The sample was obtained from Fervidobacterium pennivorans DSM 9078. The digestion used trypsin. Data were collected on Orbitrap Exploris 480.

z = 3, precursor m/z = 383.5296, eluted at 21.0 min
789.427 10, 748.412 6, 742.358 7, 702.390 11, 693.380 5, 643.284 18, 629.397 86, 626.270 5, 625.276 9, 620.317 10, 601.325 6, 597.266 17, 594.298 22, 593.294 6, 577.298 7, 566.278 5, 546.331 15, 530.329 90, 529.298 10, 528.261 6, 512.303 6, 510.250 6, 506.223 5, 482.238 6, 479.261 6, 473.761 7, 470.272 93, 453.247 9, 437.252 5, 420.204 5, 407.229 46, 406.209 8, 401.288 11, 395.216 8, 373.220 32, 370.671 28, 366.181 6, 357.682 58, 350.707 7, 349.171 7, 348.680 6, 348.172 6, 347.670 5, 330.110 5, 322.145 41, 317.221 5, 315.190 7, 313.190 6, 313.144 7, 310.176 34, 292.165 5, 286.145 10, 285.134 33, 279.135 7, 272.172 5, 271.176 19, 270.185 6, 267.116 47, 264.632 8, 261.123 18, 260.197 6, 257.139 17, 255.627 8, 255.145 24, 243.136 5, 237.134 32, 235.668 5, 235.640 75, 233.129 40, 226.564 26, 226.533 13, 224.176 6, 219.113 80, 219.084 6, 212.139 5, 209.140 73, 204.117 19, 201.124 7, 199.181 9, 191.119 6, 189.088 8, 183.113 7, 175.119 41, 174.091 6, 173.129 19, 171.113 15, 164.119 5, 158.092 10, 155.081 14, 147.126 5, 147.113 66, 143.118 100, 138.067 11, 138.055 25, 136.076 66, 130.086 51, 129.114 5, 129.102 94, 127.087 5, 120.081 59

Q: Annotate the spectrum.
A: 147.11 (y1 +K) | 310.18 (y2 +Y) | 407.23 (y3 +P) | 204.12 (y3^2) | 285.13 (b2 +HF) | 528.26 (b4 +KD) | 264.63 (b4^2) | 643.28 (b5 +D) | 322.15 (b5^2) | 742.36 (b6 +V) | 420.20 (b7^2 +P) | 129.10 (y1-18) | 130.09 (y1-17) | 292.17 (y2-18) | 395.22 (b3-18) | 510.25 (b4-18) | 255.63 (b4-18^2) | 625.28 (b5-18) | 313.14 (b5-18^2) | 257.14 (a2) | 506.22 (internal-FKDD) | 120.08 (imm F) | 136.08 (imm Y)

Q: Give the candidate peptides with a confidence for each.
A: HFKDDVPYK, secure

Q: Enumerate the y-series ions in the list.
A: y1, y2 and y3.

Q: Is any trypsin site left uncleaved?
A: Total missed: 1 (after K3).

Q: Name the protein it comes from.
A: tRNA-2-methylthio-N(6)-dimethylallyladenosine synthase (miaB, H9UAU4), residues 336 to 344.

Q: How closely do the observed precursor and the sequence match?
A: Computed m/z 383.5293, giving +0.7 ppm error.